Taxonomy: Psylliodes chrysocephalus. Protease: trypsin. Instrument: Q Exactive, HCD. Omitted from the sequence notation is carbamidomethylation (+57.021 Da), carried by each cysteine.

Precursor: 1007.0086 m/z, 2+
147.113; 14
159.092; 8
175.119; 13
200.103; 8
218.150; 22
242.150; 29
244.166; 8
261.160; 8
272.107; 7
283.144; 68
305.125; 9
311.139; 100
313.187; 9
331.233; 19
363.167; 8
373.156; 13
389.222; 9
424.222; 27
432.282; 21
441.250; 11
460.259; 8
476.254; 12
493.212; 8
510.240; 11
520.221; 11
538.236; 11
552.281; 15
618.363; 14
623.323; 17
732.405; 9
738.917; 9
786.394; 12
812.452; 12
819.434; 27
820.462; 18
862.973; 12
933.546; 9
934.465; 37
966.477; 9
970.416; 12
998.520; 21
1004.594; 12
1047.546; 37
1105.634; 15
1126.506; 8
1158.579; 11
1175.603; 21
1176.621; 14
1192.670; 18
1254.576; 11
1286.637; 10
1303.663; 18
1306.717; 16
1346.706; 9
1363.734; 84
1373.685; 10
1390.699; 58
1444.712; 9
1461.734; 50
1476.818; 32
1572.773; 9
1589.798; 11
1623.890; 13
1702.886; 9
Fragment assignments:
b2 311.14
a2 283.14
y12 1390.70
y13 1461.73
y8 934.47
y9 1047.55
int(LQ) 242.15
b3 424.22
y7 819.43
y2 218.15
y4 432.28
y10 1175.60
y3 331.23
y11 1303.66
b5 623.32
b4 552.28
y1 147.11
y5 618.36
y14-18(2+) 786.39
y14 1589.80
y10-17 1158.58
y12-17 1373.69
y11-17 1286.64
b8 966.48
y14-17 1572.77
y6 732.41
y13-17 1444.71
int(LQA) 313.19
y15 1702.89
int(FLQA) 460.26
int(QA) 200.10
int(FL) 261.16
W immonium 159.09
Sequence: YFLQASQQLDSNWTLAK [99%]
Mass error: +1.1 ppm
Explained intensity: 62%
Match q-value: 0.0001
Species: Psylliodes chrysocephalus
Neutral mass: 2012.003 Da
Residues whose order the peaks leave open: Y1-F2